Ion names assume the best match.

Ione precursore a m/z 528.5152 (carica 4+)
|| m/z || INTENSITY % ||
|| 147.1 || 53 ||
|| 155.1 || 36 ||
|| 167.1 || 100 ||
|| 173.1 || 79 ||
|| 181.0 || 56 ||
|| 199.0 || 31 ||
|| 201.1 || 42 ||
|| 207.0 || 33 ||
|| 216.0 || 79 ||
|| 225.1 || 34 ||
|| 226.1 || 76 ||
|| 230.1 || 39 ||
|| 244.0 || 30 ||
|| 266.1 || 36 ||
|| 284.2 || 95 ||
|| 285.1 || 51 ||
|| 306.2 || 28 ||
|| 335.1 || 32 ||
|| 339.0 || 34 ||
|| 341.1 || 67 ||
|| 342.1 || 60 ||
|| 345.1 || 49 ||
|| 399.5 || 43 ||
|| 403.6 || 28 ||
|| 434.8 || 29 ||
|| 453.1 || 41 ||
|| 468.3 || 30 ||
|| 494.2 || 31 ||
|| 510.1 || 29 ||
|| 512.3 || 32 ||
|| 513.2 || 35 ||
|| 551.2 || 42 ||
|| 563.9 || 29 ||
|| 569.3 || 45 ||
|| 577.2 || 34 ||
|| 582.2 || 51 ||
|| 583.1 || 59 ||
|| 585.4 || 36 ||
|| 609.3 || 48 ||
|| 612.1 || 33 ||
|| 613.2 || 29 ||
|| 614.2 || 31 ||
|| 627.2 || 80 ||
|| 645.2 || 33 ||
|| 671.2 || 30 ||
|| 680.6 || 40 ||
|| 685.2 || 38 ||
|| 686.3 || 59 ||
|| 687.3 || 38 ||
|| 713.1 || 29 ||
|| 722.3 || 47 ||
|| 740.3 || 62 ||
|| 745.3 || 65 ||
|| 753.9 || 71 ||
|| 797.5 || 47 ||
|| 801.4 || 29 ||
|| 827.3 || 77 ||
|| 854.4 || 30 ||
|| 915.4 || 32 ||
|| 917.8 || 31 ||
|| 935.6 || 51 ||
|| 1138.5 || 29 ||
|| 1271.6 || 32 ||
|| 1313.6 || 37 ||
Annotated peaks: 147.1 -> y1+; 284.2 -> y2+; 512.3 -> y4+; 627.2 -> y5+; 740.3 -> y6+; 434.8 -> y7++; 585.4 -> y9++; 685.2 -> y11++; 753.9 -> y12++; 827.3 -> y13++; 201.1 -> b2+; 686.3 -> b11++; 266.1 -> y2-H2O+; 173.1 -> a2+; 801.4 -> a7+
Candidate peptides:
  LSQEFHSLED(cam)KLDLDHK: 0.30
  LSQEFHSLE(cam)DKLDLDHK: 0.30
  LSQEFH(cam)SLEDKLDLDHK: 0.10
  another sequence or form: 0.30
Neutral mass: 2110.032 Da

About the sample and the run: Protein digestion was performed with trypsin. Fragmentation: HCD. Fragment m/z values are accurate only to about 0.5.